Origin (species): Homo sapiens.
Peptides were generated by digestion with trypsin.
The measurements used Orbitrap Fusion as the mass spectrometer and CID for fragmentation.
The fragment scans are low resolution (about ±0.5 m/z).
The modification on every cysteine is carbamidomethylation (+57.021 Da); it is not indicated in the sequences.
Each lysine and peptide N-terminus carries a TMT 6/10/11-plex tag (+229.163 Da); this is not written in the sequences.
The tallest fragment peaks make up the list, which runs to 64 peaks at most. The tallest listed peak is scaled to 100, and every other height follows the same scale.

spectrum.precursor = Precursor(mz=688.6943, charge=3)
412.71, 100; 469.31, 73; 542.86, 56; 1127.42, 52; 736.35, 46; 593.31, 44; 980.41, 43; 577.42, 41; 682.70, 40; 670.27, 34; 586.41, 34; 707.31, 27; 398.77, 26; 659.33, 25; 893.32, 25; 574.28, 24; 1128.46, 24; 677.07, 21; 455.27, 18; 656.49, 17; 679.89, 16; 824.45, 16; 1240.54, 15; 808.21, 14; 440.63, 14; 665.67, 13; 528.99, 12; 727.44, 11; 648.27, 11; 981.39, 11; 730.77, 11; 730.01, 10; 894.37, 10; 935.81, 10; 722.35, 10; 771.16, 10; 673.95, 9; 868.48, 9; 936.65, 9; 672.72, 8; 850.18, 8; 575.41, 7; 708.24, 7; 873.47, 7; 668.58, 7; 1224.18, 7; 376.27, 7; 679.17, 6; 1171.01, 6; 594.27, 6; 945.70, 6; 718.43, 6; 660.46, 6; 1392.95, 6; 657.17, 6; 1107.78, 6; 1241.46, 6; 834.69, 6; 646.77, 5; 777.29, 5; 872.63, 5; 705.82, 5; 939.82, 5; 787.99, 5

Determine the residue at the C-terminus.
Arginine, written R.

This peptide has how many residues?
The peptide has 15 residues.

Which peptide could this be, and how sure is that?
TWGLHLFSWNPSYAR
Probability: 99%

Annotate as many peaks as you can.
b5++ = 412.71, b6++ = 469.31, b7++ = 542.86, b3 = 574.28, b3 iso1 = 575.41, b8-H2O++ = 577.42, b8++ = 586.41, y5 = 593.31, y5 iso1 = 594.27, a4 = 659.33, parent-H2O+++ = 682.70, y6 = 707.31, y6 iso1 = 708.24, b10-H2O++ = 727.44, b10++ = 736.35, b5 = 824.45, y7 = 893.32, y7 iso1 = 894.37, b14++ = 945.70, y8 = 980.41, y8 iso1 = 981.39, y9 = 1127.42, y9 iso1 = 1128.46, y10 = 1240.54, y10 iso1 = 1241.46

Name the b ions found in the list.
b3, b5, b6, b7, b8, b10 and b14.

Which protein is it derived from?
Lactadherin (MFGE8, Q08431), residues 254 to 268.